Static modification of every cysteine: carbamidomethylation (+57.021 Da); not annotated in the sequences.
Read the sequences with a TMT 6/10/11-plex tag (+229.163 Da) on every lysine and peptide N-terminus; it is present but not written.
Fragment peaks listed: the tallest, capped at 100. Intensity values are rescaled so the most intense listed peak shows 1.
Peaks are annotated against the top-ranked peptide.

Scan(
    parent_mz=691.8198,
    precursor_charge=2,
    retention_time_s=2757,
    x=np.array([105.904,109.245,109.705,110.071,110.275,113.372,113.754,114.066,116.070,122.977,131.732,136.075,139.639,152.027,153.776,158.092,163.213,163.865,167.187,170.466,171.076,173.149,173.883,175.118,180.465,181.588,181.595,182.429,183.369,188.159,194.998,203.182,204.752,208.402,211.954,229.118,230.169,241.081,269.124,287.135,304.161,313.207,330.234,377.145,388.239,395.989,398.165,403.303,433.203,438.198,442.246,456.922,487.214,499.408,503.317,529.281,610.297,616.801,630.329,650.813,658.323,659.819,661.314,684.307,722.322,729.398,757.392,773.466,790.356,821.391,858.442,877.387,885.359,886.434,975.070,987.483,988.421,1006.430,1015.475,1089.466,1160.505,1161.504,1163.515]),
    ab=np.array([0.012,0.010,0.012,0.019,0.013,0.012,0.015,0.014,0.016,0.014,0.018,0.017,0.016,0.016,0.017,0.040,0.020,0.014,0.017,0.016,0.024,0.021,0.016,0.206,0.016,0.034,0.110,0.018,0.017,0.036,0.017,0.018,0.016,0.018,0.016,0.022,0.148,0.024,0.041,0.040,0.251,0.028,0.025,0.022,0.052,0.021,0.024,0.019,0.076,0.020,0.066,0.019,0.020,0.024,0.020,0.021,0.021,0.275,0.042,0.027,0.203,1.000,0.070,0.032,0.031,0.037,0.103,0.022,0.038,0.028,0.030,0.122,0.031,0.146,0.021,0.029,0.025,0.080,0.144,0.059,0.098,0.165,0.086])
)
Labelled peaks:
mz,ion
158.09,y_1-NH3
175.12,y_1
230.17,tag ion
287.14,y_2-NH3
304.16,y_2
433.20,y_3
442.25,b_2-CH4SO
529.28,b_3-CH4SO
658.32,b_4-CH4SO
659.82,precursor-CH4SO²⁺
661.31,y_5
722.32,b_4
757.39,b_5-CH4SO
790.36,y_6
821.39,b_5
877.39,y_7
886.43,b_6-CH4SO
988.42,y_8-H2O
1006.43,y_8
1015.48,b_7-CH4SO
First choice: M[Oxidation]ESEVEEER (0.99)
PTMs: oxidation on M1
Molecular formula: C52[13C]4H92N13[15N]O24S
Calculated mass: 1381.6234 Da
Precursor neutral mass: 1381.625 Da
Residues the ladder does not order: none

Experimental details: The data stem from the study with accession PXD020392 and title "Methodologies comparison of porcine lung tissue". Source organism: Sus scrofa domesticus. Sample details: material: lung tissue; tmt mix: control and hydrogen sulfide inhalation lung samples; fraction: fraction 4. Peptides were produced with trypsin as the protease. The peptide ions were fragmented by HCD; the mass spectrometer was Orbitrap Fusion Lumos.